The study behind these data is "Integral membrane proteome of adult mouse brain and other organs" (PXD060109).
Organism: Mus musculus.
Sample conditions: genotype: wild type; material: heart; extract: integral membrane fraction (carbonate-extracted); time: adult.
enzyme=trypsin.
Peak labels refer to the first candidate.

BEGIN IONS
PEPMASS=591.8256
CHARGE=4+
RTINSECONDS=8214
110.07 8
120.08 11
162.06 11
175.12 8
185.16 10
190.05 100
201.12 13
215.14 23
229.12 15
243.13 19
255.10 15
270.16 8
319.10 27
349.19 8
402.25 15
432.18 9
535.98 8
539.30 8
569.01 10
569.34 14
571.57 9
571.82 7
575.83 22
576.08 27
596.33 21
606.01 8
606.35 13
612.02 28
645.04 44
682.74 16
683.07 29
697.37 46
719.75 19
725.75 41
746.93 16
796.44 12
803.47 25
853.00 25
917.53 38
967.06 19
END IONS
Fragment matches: y1 175.12, y4 402.25, y5 539.30, y5++ 270.16, y6 596.33, y7 697.37, y7++ 349.19, y8 796.44, y14++ 746.93, y15++ 803.47, y15+++ 535.98, y16++ 853.00, y16+++ 569.01, y17++ 917.53, y17+++ 612.02, y18++ 967.06, y18+++ 645.04, y19+++ 682.74, y20+++ 725.75, b1 190.05, b2 319.10, b3 432.18, b2-CH4SO 255.10, a1 162.06, precursor-CH4SO++++ 575.83, internal-VT 201.12, internal-EL-CO 215.14, internal-VE 229.12, internal-EL 243.13, immonium H 110.07, y16+++ 13C 569.34, precursor-CH4SO++++ 13C 576.08, y19+++ 13C 683.07
Match: [Acetyl]-M[Oxidation]ELVEVLKRGVQQVTGHGGLR [firm]
Chemical formula: C101H174N32O31S
Mass error: -0.4 ppm
Share of listed intensity explained: 90%
Backbone bonds with an ion: 13 of 20
Taxon: Mus musculus